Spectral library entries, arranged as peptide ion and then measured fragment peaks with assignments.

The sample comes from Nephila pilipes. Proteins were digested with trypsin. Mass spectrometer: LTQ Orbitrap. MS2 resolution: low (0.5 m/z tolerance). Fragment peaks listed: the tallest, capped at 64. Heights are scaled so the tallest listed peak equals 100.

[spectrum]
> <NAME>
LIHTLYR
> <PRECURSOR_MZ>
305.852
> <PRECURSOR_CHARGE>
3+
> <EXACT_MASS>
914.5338
# m/z;I(rel);Ion
178.11;2;
199.16;4;a2
227.14;2;b2
233.22;1;
251.13;3;
253.57;1;
266.88;3;
275.93;14;
280.65;2;
287.40;4;
289.80;2;b5^2+
291.41;2;
299.98;68;p-H2O^3+
338.18;18;y2
345.41;21;y5^2+
364.39;4;b3
384.24;1;
392.92;100;y6-H2O^2+
393.89;2;
398.16;1;
401.94;70;y6^2+
403.08;1;
451.29;3;y3
465.20;1;
534.33;1;
552.47;5;y4
671.43;12;y5-H2O
Confidence: 99%

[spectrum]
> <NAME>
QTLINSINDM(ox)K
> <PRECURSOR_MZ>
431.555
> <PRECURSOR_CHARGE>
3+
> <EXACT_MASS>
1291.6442
# m/z;I(rel);Ion
208.95;3;
210.86;2;
262.28;2;
318.97;10;y5^2+
320.81;14;
327.08;1;
329.02;2;
341.05;16;
342.27;31;
343.12;100;b3
344.16;4;
352.77;1;
353.89;3;
357.92;3;
358.92;6;
360.39;29;
362.42;6;y6^2+
363.25;5;
367.88;3;
371.05;1;
371.76;6;
376.68;23;b7-H2O^2+
385.44;25;b7^2+
386.28;1;
387.57;2;
389.46;1;
396.15;1;
409.27;1;
410.41;2;
413.16;5;
413.94;2;
415.03;3;
419.68;62;y7^2+
422.32;2;
491.36;2;
523.17;74;y4
524.13;2;y4 M+1
629.50;9;
636.23;2;
638.42;1;
639.27;5;b6-H2O
657.12;13;b6
723.16;1;
819.31;1;
Confidence: 99%

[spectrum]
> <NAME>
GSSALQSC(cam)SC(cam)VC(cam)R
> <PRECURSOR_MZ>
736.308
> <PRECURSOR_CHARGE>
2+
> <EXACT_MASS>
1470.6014
# m/z;I(rel);Ion
285.35;3;
324.64;4;
335.21;23;y2
396.15;9;
398.07;12;b5-H2O
413.93;3;
415.18;3;
416.14;26;b5
434.42;9;y3
491.24;6;
501.20;4;
508.26;4;
526.19;16;b6-H2O
528.61;7;
544.17;8;b6
546.28;3;
576.56;5;
586.16;3;
594.21;21;y4
596.35;2;
602.76;2;
612.69;3;
613.36;6;b7-H2O
631.30;9;b7
647.81;3;
664.37;13;y11^2+
670.22;3;
675.34;3;
681.35;47;y5
682.54;4;y5 M+1
687.40;2;
691.07;3;
700.15;4;
705.75;3;
712.30;7;
718.40;28;
719.09;17;
742.12;5;
757.63;3;
773.13;9;b8-H2O
774.72;3;
791.23;5;b8
841.32;36;y6
842.53;9;
860.15;3;
861.51;3;
878.35;4;b9
928.26;100;y7
929.48;9;
948.04;3;
1020.13;3;
1021.33;4;b10-NH3
1038.34;19;b10
1056.37;62;y8
1103.64;3;
1119.54;6;b11-H2O
1137.35;11;b11
1169.09;4;
1169.73;3;
1242.49;2;
1279.39;8;b12-H2O
1297.23;9;b12
1337.86;3;
1453.58;18;
Confidence: 99%